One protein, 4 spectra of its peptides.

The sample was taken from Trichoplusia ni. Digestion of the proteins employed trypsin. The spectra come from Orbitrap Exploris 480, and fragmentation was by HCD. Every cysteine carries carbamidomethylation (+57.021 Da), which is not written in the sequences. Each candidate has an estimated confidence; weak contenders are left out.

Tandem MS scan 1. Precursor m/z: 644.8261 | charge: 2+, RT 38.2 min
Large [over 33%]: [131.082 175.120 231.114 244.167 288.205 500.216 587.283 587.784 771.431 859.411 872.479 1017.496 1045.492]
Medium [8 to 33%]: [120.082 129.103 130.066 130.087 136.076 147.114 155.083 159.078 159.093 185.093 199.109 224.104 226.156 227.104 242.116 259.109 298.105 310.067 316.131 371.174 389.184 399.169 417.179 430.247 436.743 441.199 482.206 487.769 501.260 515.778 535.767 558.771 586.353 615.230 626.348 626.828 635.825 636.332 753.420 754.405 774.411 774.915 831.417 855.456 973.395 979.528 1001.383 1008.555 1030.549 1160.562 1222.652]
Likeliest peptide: [-17.0265]-QFGTTQGRWPK
Probability: 99%
Not ruled out: none in contention
Identified fragments:
120.082 imm F
129.103 y1-H2O
130.087 y1-NH3
131.082 internal GT-CO
147.114 y1
159.078 internal GT
159.093 imm W
226.156 y2-H2O
231.114 a2
244.167 y2
259.109 b2
316.131 b3
389.184 a4
399.169 b4-H2O
417.179 b4
430.247 y3
436.743 y7++
500.216 b5-H2O
515.778 y9++
586.353 y4
626.348 y5-NH3
635.825 p-H2O++
754.405 y6-NH3
771.431 y6
831.417 a8
855.456 y7-NH3
859.411 b8
872.479 y7
1017.496 a9
1030.549 y9
1045.492 b9

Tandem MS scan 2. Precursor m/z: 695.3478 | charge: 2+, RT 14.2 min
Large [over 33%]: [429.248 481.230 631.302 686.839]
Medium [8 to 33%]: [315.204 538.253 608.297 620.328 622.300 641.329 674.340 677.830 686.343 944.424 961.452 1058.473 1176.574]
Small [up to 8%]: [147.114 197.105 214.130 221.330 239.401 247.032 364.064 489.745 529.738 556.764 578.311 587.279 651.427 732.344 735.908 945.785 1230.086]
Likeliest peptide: GRYSREPDNPAK
Probability: 99%
Not ruled out: none in contention
Identified fragments:
147.114 y1
197.105 b2-NH3
214.130 b2
315.204 y3
429.248 y4
481.230 b8++
529.738 b9-NH3++
538.253 b9++
620.328 b5
622.300 b11++
641.329 y6
686.343 p-H2O++
686.839 p-NH3++
732.344 b6-NH3
944.424 b8-NH3
961.452 b8
1058.473 b9-NH3
1176.574 y10

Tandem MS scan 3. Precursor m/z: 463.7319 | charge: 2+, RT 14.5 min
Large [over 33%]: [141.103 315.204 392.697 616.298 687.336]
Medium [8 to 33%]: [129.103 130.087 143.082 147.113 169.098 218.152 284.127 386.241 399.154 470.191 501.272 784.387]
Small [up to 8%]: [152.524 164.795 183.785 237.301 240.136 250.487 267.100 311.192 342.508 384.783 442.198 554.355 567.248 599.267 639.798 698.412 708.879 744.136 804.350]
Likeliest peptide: AAPADDAPAK
Probability: 99%
Not ruled out: none in contention
Identified fragments:
129.103 y1-H2O
130.087 y1-NH3
141.103 internal AP-CO
143.082 b2
147.113 y1
169.098 internal AP
218.152 y2
240.136 b3
284.127 internal PAD
315.204 y3
386.241 y4
392.697 y8++
399.154 internal PADD
470.191 internal PADDA
501.272 y5
567.248 internal PADDAP
599.267 y6-NH3
616.298 y6
687.336 y7
784.387 y8

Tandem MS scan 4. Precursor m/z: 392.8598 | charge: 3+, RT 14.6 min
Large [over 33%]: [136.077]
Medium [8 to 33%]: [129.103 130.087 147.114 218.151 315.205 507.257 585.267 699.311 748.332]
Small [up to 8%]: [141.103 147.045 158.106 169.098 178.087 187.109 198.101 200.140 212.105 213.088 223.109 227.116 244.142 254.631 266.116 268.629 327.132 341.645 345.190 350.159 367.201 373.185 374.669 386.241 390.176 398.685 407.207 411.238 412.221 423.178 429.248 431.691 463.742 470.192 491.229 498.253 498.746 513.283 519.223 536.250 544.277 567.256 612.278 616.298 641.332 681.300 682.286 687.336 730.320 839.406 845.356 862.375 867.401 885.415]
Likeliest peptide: YSREPDNPAK
Probability: 99%
Not ruled out: none in contention
Identified fragments:
129.103 y1-H2O
130.087 y1-NH3
136.077 imm Y
141.103 internal PA-CO
147.114 y1
158.106 y3++
169.098 internal PA
200.140 y2-H2O
212.105 internal NP
213.088 internal PD
218.151 y2
223.109 a2
244.142 internal SR
268.629 b4++
315.205 y3
327.132 internal PDN
373.185 internal SRE
374.669 b6++
390.176 b3-NH3
407.207 b3
411.238 y4-H2O
412.221 y4-NH3
423.178 b7-NH3++
429.248 y4
431.691 b7++
463.742 y8++
498.253 y9-H2O++
498.746 y9-NH3++
507.257 y9++
519.223 b4-NH3
536.250 b4
544.277 y5
641.332 y6
730.320 b6-H2O
748.332 b6
845.356 b7-NH3
862.375 b7

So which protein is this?
Large ribosomal subunit protein uL22 (LOC113503318, A0A7E5WJV7).

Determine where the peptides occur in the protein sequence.
GRYSREPDNPAK (2-13), YSREPDNPAK (4-13), QFGTTQGRWPK (75-85), AAPADDAPAK (160-169).

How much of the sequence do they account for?
Coverage 18% (33/187 residues).